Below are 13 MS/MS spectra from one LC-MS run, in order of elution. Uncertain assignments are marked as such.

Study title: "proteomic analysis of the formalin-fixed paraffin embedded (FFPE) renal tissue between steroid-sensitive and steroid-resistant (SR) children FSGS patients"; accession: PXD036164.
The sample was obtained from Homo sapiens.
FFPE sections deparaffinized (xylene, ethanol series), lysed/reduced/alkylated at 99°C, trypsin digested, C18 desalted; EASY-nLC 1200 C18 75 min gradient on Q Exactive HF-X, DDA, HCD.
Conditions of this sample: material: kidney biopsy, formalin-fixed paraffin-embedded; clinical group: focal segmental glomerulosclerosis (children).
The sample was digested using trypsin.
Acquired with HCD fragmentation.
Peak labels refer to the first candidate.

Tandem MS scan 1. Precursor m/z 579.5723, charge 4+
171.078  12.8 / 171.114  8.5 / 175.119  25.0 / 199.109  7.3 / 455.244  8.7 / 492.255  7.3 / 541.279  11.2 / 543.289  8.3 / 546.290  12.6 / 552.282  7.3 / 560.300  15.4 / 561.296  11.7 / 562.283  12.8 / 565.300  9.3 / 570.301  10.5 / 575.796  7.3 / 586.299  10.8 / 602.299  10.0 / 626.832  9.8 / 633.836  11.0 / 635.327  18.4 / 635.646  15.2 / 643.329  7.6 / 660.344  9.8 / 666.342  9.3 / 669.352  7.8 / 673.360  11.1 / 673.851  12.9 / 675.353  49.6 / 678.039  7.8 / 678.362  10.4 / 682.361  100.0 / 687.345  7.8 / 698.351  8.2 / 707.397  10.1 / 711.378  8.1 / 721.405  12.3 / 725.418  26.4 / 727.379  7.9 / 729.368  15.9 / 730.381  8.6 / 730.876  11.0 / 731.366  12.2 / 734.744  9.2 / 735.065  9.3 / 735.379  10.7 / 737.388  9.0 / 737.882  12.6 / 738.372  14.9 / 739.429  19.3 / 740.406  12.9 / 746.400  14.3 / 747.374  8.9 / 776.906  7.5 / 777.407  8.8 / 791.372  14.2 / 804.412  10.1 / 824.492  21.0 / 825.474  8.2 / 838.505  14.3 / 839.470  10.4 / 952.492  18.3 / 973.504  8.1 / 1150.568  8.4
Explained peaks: 682.36 is y(12)(2+) | 725.42 is b(7) | 824.49 is b(8) | 635.33 is y(17)(3+) | 952.49 is y(17)(2+) | 560.30 is y(5) | 746.40 is y(13)(2+) | 673.85 is y(12)-17(2+) | 737.88 is y(13)-17(2+) | 673.36 is y(12)-18(2+) | 633.84 is y(11)(2+) | 565.30 is y(10)(2+) | 737.39 is y(13)-18(2+) | 455.24 is y(12)(3+) | 171.11 is b(2) | 543.29 is y(5)-17 | 973.50 is y(9)
Best match: LGIKPESVQPHRPTTNPNTSK[Methyl]
Match probability: 15%
Close rivals: LGIKPESVQPHR[Methyl]PTTNPNTSK (15%)
Neutral mass: 2314.260 Da

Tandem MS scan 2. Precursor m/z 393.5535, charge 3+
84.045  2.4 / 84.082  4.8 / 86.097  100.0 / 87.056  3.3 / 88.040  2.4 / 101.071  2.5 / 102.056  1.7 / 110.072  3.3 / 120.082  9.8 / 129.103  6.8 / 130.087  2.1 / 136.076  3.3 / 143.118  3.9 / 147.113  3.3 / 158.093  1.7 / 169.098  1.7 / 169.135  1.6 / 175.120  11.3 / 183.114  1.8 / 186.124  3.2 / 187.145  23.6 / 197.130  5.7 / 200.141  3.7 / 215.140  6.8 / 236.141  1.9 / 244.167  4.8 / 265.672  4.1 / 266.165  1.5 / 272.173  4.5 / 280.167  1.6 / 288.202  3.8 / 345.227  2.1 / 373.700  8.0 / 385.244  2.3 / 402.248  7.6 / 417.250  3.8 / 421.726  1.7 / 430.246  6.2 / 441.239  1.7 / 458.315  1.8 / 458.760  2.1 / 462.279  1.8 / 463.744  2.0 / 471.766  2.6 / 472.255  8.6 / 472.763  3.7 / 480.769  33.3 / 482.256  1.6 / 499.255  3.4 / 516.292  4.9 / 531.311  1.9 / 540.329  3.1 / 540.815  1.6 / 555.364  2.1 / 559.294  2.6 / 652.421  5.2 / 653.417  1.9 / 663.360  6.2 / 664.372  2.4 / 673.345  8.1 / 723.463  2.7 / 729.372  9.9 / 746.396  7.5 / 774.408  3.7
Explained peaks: 86.10 is L/I immonium | 187.15 is a(2) | 175.12 is y(1) | 120.08 is F immonium | 402.25 is y(3) | 215.14 is b(2) | 663.36 is b(5) | 197.13 is b(2)-18 | 516.29 is b(4) | 288.20 is y(2) | 499.26 is y(4)-17 | 87.06 is N immonium | 158.09 is y(1)-17
Best match: ITLM[Carbamidomethyl]FNNLR
Match probability: 25%
Close rivals: [Carbamidomethyl]-ITLMFNNLR (5%)
Neutral mass: 1177.639 Da

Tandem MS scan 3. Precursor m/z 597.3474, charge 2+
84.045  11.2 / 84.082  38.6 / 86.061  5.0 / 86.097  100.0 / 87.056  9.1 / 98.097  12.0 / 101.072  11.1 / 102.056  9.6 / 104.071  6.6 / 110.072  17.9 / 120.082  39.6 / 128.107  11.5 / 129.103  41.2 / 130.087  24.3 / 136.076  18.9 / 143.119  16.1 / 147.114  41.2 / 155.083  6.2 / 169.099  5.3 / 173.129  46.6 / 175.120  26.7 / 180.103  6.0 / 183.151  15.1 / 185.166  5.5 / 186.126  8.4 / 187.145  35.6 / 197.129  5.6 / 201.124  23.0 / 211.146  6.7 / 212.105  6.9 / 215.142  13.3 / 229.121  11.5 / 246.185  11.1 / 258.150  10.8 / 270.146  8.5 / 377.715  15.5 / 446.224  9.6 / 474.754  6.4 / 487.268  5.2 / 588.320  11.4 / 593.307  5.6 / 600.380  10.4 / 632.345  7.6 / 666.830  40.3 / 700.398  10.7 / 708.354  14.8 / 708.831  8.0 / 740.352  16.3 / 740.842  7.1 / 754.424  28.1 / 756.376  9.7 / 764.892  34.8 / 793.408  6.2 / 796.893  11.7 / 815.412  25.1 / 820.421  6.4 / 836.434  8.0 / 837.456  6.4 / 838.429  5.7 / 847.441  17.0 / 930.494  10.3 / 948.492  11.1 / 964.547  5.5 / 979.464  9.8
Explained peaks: none
Best match: not identified
Neutral mass: 1192.680 Da

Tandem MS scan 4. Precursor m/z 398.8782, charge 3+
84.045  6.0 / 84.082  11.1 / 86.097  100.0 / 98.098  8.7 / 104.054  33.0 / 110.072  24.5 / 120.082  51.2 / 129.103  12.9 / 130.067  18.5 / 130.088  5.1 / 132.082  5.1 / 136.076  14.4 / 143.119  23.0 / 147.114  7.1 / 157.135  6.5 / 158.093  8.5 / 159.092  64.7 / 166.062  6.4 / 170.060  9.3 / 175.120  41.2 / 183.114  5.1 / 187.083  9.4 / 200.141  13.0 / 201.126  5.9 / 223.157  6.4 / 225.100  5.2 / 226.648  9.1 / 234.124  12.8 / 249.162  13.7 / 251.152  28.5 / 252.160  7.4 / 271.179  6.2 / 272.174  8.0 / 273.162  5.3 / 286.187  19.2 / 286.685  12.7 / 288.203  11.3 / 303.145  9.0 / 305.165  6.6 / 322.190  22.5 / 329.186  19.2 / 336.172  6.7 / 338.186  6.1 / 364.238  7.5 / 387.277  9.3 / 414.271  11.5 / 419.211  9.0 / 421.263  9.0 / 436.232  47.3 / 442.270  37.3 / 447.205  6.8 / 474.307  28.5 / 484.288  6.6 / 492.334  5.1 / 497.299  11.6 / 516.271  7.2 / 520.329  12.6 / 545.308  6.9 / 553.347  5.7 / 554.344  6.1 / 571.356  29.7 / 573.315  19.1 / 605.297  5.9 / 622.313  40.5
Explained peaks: 86.10 is L/I immonium | 159.09 is W immonium | 120.08 is F immonium | 436.23 is y(3) | 175.12 is y(1) | 622.31 is y(4) | 442.27 is b(4) | 104.05 is M immonium | 322.19 is y(2) | 329.19 is b(3) | 573.32 is b(5) | 200.14 is b(2) | 414.27 is a(4) | 419.21 is y(3)-17 | 303.15 is y(4)-17(2+) | 158.09 is y(1)-17 | 305.17 is y(2)-17 | 84.05 is E-18 immonium | 605.30 is y(4)-17 | 183.11 is b(2)-17
Best match: GK[Methyl]ELMWNFR
Match probability: 85%
PTMs: methylation on K2 | Formula: C55H83N15O13S | Neutral mass: 1193.613 Da

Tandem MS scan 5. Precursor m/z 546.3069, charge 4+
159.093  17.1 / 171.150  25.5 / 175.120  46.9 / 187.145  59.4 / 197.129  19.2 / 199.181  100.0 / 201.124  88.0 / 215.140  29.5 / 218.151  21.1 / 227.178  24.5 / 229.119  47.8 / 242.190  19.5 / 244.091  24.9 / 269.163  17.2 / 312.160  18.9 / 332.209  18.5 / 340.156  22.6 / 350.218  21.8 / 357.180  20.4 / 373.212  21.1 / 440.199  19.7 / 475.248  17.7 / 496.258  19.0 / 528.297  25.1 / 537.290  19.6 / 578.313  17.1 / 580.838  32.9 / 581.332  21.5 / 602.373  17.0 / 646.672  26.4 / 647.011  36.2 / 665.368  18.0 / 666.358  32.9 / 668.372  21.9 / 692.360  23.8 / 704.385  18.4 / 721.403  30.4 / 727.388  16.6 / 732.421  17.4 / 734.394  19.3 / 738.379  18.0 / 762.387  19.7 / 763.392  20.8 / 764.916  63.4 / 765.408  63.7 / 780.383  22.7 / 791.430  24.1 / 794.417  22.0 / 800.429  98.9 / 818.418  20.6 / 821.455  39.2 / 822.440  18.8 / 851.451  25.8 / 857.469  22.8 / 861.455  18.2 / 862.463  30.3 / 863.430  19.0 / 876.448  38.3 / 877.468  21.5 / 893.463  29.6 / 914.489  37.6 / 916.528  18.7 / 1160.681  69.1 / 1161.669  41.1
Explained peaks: 199.18 is a(2) | 800.43 is y(15)(2+) | 201.12 is y(2)-17 | 1160.68 is y(10) | 764.92 is y(14)(2+) | 914.49 is y(17)(2+) | 580.84 is y(10)(2+) | 721.40 is y(13)(2+) | 227.18 is b(2) | 791.43 is y(15)-18(2+) | 218.15 is y(2) | 357.18 is internal-LQD | 916.53 is y(8)
Best match: ILQDIASGSHPFSQVLK[Methyl]EAK
Match probability: 25%
Close rivals: ILQDIASGSHPFSQVLKE[Methyl]AK (10%)
Neutral mass: 2181.198 Da

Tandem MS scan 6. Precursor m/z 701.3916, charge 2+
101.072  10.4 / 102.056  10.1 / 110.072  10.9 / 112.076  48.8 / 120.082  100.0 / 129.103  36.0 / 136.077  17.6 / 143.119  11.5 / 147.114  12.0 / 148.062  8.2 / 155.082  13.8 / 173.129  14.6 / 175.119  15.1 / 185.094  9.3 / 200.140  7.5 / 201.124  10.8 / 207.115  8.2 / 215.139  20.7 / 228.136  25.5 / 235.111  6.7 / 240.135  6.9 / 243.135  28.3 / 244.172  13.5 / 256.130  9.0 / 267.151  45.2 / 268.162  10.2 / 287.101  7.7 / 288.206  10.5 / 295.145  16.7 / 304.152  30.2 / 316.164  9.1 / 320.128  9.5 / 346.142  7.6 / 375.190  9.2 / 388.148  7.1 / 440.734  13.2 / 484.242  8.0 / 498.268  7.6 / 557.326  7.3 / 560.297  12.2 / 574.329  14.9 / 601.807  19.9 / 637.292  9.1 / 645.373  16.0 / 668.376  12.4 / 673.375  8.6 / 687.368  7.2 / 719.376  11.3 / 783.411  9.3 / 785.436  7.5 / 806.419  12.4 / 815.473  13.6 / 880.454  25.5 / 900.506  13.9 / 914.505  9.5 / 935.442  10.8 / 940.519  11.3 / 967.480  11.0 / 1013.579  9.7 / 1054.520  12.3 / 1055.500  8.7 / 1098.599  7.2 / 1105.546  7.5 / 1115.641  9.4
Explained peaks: 120.08 is F immonium | 304.15 is y(2) | 243.14 is b(2) | 215.14 is a(2) | 102.06 is E immonium | 914.51 is b(8) | 375.19 is y(3) | 148.06 is y(1)
Best match: IEVEKPFAIAK[Formyl]E
Match probability: 40%
Neutral mass: 1400.769 Da

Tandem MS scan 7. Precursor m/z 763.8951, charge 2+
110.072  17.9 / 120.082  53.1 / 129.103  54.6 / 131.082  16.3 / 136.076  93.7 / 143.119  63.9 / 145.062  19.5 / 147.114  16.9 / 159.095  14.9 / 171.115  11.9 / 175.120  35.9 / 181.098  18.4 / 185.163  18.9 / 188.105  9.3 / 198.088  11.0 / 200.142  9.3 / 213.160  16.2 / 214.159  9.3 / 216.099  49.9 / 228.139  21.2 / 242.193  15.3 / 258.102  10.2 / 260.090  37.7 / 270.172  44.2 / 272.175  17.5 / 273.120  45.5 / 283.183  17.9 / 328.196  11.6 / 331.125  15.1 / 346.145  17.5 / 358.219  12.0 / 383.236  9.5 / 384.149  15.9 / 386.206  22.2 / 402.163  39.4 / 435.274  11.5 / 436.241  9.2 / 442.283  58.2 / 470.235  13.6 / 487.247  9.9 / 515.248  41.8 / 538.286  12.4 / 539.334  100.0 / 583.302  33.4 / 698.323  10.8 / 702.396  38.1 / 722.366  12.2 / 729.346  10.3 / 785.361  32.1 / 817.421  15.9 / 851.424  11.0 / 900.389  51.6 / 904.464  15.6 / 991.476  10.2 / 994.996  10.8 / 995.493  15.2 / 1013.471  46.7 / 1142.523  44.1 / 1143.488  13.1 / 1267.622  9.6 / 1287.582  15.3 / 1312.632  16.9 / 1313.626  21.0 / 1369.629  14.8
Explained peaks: none
Best match: no peptide assigned
Neutral mass: 1525.776 Da

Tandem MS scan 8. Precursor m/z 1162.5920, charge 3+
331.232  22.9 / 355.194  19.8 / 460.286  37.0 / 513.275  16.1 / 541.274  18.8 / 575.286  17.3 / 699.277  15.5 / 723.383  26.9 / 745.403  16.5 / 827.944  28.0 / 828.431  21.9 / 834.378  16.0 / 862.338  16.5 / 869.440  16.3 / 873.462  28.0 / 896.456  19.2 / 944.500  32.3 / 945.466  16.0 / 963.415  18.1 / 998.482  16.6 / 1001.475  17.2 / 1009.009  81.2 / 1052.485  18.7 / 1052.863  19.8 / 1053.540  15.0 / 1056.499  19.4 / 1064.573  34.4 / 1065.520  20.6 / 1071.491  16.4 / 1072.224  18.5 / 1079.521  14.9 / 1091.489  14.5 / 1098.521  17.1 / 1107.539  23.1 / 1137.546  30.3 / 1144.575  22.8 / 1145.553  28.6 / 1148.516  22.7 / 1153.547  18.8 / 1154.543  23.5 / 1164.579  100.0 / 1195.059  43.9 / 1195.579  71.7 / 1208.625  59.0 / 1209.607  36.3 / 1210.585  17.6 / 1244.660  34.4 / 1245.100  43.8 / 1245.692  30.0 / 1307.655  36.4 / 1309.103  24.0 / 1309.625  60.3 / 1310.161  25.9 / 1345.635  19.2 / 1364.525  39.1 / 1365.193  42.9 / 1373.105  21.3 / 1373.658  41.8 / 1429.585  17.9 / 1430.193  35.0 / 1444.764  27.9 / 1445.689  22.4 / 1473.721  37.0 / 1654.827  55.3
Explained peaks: none
Best match: unknown
Neutral mass: 3484.754 Da

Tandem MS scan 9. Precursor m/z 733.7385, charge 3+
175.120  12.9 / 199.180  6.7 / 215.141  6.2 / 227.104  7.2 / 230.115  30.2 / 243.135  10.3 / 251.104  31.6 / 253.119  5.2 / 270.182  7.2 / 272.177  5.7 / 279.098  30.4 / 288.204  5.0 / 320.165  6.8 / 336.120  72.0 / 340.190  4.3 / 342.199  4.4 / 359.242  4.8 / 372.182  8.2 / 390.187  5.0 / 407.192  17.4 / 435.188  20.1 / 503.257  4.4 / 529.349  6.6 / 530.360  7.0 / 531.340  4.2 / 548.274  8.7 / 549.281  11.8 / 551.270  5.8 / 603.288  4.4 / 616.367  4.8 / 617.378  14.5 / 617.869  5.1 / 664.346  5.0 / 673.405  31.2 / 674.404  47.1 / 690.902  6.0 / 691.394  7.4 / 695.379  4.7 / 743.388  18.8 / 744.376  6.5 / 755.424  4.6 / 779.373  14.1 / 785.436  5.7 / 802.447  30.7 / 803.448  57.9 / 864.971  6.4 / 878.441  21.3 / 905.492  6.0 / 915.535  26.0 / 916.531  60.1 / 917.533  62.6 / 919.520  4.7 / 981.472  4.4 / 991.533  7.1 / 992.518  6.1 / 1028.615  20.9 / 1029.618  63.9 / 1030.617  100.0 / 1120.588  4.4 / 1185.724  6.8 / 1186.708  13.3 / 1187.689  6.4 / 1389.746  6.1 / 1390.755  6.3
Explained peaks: none
Best match: unknown
Neutral mass: 2198.194 Da

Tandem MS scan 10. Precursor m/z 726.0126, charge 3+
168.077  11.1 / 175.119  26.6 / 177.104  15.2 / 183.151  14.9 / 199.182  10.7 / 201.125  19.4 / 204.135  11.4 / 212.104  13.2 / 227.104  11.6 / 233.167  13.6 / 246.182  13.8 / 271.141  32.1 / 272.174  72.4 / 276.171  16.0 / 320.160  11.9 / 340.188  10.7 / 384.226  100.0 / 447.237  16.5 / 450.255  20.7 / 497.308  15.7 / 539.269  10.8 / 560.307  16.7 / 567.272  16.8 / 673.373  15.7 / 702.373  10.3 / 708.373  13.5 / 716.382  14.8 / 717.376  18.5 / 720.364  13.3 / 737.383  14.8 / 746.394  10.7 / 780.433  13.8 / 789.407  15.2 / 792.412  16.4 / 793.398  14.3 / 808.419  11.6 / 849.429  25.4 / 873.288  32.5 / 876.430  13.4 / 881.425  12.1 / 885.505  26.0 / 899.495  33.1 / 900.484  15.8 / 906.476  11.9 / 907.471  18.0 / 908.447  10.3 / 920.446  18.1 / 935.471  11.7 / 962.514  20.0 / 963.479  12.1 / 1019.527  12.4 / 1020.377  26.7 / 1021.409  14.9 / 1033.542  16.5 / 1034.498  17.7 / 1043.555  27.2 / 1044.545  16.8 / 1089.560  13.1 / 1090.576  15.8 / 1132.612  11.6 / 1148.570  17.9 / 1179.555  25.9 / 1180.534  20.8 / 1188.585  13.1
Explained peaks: 899.50 is y(7) | 1043.56 is y(9) | 1020.38 is b(8) | 450.26 is y(7)(2+) | 447.24 is y(3) | 708.37 is y(12)-17(2+)
Best match: DPQN[Deamidated]C[Carbamidomethyl]QEFLGSPELINWK
Match probability: 45%
Close rivals: DPQNC[Carbamidomethyl]Q[Deamidated]EFLGSPELINWK (5%); DPQ[Deamidated]NC[Carbamidomethyl]QEFLGSPELINWK (5%)
Neutral mass: 2175.016 Da

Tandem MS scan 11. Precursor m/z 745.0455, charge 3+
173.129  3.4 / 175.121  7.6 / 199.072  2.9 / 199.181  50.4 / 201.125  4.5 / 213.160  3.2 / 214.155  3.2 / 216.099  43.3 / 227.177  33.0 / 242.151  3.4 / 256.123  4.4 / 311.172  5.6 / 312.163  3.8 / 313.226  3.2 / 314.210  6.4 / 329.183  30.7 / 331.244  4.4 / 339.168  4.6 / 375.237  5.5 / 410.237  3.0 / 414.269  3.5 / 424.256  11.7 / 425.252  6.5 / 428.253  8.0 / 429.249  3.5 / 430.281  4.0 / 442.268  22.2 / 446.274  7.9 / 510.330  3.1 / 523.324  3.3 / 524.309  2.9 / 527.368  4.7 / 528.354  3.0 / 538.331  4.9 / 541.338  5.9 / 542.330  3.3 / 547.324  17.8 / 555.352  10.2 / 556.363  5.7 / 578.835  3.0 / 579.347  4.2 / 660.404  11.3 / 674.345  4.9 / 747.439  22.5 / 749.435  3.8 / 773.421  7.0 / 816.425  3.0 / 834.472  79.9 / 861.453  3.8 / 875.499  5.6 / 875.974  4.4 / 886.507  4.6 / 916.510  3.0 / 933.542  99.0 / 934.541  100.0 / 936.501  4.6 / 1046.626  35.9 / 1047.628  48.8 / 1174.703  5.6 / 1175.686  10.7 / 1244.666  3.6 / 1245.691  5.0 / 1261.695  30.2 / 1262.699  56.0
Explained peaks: 175.12 is y(1) | 773.42 is y(7) | 674.35 is y(6) | 886.51 is y(8) | 430.28 is y(4)
Best match: [Carbamidomethyl]-VVNDDFSEVADVLVEDGVVR
Match probability: 35%
Neutral mass: 2232.115 Da

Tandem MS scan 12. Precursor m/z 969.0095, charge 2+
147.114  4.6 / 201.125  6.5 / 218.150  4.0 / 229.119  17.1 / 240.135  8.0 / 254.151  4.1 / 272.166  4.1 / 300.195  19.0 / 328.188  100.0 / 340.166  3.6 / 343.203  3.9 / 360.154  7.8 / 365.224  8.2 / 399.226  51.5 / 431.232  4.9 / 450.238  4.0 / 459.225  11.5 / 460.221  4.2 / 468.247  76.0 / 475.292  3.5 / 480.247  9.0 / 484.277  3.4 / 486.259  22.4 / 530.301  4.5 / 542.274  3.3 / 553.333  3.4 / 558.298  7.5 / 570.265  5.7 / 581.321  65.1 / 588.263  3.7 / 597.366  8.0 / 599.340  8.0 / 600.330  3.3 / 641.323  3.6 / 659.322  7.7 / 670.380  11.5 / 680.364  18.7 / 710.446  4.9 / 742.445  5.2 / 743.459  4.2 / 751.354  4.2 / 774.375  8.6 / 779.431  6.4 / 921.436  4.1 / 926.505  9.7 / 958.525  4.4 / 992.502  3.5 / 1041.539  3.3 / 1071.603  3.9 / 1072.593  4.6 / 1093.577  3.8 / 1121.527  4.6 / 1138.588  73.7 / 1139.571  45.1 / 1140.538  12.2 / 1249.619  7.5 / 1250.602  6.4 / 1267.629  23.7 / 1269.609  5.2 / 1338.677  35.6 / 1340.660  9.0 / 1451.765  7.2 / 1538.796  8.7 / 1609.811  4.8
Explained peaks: 328.19 is b(3) | 468.25 is b(5)-18 | 1138.59 is y(10) | 581.32 is b(6)-18 | 399.23 is b(4) | 1338.68 is y(12) | 1267.63 is y(11) | 486.26 is b(5) | 300.20 is a(3) | 680.36 is y(6) | 229.12 is b(2) | 459.23 is internal-PDFV | 670.38 is b(7) | 926.51 is y(8) | 480.25 is y(4) | 1538.80 is y(14) | 365.22 is y(3) | 599.34 is b(6) | 1249.62 is y(11)-18 | 558.30 is internal-PDFVV | 1451.77 is y(13) | 201.13 is a(2) | 1250.60 is y(11)-17 | 779.43 is y(7) | 1609.81 is y(15) | 147.11 is y(1) | 218.15 is y(2) | 1041.54 is y(9)
Best match: [Formyl]-SLVASLAEPDFVVTDFAK
Match probability: 90%
PTMs: formylation on the N-terminus | Formula: C89H137N19O29 | Source protein: Ubiquitin-like modifier-activating enzyme 1 (UBA1, P22314) | Neutral mass: 1936.004 Da

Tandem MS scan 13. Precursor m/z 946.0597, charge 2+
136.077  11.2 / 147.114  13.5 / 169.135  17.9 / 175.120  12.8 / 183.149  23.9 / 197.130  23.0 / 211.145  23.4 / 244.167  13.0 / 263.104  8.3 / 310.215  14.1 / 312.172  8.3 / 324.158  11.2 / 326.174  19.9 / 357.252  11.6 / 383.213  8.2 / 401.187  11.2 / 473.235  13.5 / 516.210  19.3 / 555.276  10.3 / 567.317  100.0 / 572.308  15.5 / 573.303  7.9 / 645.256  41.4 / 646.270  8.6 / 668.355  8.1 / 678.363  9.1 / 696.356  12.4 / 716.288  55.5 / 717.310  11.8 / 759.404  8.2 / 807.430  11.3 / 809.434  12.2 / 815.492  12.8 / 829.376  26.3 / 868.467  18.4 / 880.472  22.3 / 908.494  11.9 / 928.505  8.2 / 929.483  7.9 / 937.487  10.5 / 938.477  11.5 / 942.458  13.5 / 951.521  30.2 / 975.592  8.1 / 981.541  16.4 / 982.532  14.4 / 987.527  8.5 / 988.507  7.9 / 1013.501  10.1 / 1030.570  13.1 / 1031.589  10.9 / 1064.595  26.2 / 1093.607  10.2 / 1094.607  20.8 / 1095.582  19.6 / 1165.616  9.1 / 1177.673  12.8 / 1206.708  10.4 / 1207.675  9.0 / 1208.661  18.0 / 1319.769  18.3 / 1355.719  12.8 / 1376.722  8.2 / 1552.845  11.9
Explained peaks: 1319.77 is y(11) | 572.31 is b(5) | 147.11 is y(1) | 473.24 is b(4) | 908.49 is y(8) | 357.25 is y(3) | 136.08 is Y immonium | 1206.71 is y(10) | 1093.61 is y(9) | 263.10 is b(2) | 759.40 is b(13)-17(2+)
Best match: FDPLVILK[Carbamidomethyl]TLSSYPIK
Match probability: 40%
Neutral mass: 1890.105 Da